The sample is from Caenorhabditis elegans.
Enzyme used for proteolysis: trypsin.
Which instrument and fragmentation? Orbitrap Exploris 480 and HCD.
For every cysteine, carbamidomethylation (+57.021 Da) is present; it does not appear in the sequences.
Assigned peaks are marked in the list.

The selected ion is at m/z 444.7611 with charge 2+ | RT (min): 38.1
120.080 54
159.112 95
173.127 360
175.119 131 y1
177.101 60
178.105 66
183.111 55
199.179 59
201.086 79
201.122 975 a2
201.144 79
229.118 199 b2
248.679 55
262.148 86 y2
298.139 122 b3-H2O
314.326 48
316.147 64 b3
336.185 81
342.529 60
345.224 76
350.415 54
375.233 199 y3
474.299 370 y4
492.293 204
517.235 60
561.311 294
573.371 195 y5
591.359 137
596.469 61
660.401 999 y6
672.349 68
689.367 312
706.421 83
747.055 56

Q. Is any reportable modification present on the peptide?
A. No, nothing to report.

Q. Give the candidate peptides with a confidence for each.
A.
* DLSVVLSR 99%